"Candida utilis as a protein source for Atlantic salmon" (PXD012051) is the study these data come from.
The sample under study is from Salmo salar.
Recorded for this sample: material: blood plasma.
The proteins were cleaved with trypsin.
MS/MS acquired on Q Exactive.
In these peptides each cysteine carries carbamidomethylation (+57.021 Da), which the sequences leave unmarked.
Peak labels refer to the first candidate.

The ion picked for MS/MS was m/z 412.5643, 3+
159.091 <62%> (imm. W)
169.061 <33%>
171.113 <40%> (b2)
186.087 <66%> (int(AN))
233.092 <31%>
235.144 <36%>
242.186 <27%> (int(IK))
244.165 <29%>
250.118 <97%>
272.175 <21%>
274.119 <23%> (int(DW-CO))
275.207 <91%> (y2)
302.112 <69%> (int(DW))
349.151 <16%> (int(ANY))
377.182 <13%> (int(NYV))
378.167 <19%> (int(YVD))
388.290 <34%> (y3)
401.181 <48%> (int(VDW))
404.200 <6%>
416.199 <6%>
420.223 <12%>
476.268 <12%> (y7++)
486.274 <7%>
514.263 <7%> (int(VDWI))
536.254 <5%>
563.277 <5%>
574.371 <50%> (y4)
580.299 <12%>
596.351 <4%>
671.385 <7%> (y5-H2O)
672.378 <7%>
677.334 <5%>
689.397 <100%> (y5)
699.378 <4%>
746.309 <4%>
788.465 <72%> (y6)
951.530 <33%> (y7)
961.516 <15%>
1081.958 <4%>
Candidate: VANYVDWIKK
Confidence in the match: 99%
Modified residues: none
Formula: C59H90N14O15
Calculated mass: 1234.6710 Da
Precursor error: +0.1 ppm
Bond coverage: 7 of 9
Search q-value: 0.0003
Protein: trypsin (LOC106605721, A0ABM3EUG9)
Organism: Salmo salar
Precursor neutral mass: 1234.671 Da
Residues whose order the peaks leave open: V1-A2